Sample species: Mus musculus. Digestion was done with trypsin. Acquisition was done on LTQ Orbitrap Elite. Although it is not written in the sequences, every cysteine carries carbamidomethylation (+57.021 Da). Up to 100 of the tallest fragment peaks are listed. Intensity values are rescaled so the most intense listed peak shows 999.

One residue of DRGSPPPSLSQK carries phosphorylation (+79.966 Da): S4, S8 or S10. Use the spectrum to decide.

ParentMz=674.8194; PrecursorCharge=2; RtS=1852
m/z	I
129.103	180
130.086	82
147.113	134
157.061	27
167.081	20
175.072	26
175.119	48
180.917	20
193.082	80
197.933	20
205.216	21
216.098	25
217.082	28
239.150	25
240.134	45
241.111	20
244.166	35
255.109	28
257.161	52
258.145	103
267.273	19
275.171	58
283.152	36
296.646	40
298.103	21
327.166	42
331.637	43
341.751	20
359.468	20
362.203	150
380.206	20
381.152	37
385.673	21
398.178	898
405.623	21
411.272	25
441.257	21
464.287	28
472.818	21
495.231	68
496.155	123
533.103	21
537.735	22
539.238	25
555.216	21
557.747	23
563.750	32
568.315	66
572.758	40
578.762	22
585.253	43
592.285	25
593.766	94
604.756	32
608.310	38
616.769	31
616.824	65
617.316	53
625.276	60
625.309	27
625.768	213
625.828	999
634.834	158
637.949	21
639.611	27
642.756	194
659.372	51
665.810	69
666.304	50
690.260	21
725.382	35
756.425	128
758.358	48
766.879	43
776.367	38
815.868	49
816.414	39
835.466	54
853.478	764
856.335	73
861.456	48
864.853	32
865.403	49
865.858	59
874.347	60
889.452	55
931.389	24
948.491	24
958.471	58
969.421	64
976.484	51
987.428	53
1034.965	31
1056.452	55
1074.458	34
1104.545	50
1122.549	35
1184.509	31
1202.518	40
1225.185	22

Site = S4; peptide = DRGS[+79.9663]PPPSLSQK. Putting the modification on S4 matches b4 at 496.155, y7 at 756.425 and y8 at 853.478; putting it on S8 does not. The site that agrees with y3 at 362.203, y7 at 756.425 and y8 at 853.478 is S4 and not S10.

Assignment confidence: confident, 99%
Interpreted peaks:
129.103: y1-H2O
130.086: y1-NH3
147.113: y1
216.098: internal SQ
255.109: b2-NH3
257.161: y2-H2O
258.145: y2-NH3
275.171: y2
296.646: b6-H3PO4++
362.203: y3
398.178: b4-H3PO4
495.231: b5-H3PO4
496.155: b4
537.735: b10++
568.315: y11-H3PO4++
592.285: b6-H3PO4
625.828: p-H3PO4++
659.372: y6
665.810: p-H2O++
666.304: p-NH3++
690.260: b6
756.425: y7
776.367: b8-H3PO4
835.466: y8-H2O
853.478: y8
856.335: b8-H2O
874.347: b8
889.452: b9-H3PO4
969.421: b9-H2O
976.484: b10-H3PO4
987.428: b9
1056.452: b10-H2O
1074.458: b10
1104.545: b11-H3PO4
1184.509: b11-H2O
1202.518: b11